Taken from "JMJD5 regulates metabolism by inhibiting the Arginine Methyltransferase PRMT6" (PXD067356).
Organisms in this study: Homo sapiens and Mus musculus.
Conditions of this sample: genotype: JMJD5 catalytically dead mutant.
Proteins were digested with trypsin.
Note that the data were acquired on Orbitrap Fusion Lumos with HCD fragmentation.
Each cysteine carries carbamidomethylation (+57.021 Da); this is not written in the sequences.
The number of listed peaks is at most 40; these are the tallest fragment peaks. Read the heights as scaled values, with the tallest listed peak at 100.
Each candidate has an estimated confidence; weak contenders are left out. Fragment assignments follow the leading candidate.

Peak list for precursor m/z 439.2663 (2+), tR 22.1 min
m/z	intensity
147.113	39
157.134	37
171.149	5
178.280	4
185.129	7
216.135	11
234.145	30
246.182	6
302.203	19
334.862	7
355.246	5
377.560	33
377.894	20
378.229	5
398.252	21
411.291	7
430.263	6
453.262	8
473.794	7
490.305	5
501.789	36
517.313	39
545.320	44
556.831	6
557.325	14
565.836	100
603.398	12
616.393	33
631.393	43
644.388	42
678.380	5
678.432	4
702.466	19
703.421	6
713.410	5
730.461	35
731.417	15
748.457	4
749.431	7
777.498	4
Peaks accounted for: y1+ at 147.113, y2+ at 234.145, b3+ at 398.252, b4+ at 545.320, b5+ at 644.388, b6+ at 731.417, y2-H2O+ at 216.135, y6-H2O+ at 703.421, b6-H2O+ at 713.410, a5+ at 616.393, precursor-H2O++ at 430.263
Putative IDs: {"RLQFVSK": "very strong, 98%"}
Modified residues: none | Calculated mass: 876.5181 Da | Error: -0.1 ppm | Intensity explained: 33% | Bonds covered: 4 of 6 | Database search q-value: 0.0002 | Stretches of unproven order: R1-Q3